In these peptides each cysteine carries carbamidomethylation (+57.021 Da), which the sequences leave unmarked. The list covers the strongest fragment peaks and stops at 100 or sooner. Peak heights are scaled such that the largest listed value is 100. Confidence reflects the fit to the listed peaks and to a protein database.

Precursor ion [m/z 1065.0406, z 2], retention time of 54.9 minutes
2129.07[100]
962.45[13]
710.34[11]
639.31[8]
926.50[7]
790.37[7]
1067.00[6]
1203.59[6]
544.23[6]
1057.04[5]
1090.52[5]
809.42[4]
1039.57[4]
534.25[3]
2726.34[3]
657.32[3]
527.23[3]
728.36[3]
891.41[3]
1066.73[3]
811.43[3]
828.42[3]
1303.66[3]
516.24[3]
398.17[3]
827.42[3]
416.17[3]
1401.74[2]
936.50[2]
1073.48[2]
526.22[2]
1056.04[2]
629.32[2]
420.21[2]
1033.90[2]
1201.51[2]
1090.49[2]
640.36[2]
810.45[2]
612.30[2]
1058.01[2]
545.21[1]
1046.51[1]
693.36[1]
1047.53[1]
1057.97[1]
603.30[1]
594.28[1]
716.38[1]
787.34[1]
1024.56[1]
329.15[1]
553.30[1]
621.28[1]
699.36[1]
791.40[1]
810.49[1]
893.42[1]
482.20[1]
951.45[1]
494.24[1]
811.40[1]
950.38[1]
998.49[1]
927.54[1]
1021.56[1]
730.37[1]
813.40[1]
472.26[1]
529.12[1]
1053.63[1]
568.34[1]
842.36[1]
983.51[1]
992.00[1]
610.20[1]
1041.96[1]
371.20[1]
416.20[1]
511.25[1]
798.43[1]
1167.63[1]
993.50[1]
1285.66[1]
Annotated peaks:
y4	420.21
y5 +N	534.25
y7 +QQ	790.37
y8 +T	891.41
y9 +A	962.45
y10 +Q	1090.52
y11 +I	1203.59
y13 +VV	1401.74
y18^2	936.50
b4	416.17
b5 +Q	544.23
b6 +I	657.32
b7 +A	728.36
b8 +V	827.42
b9 +V	926.50
b10 +I	1039.57
b11 +Q	1167.63
y5-18	516.24
y10-17	1073.48
y19-17^2	992.00
b4-18	398.17
b5-18	526.22
b6-18	639.31
b7-18	710.34
b8-18	809.42
b10-18	1021.56
a6	629.32
precursor-18^2	1056.04
precursor	2129.07
b8 iso1	828.42
Best match: EQTGQIAVVIQATQQNDASK
P(correct): 99%
Molecular formula: C88H149N27O34 | Theoretical neutral mass: 2128.0760 Da | Mass error: -4.4 ppm | Matched intensity: 71% | Bonds covered: 13 of 19 | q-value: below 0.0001 | Source protein: Protocadherin alpha-4-like (LOC113051239, A0A6P6KE87) | Measured neutral mass: 2128.067 Da | Stretches of unproven order: E1-Q2, T3-G4, D17-K20

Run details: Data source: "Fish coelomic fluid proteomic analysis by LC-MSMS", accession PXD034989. Protein cleavage by trypsin. The measurements were made on timsTOF Pro.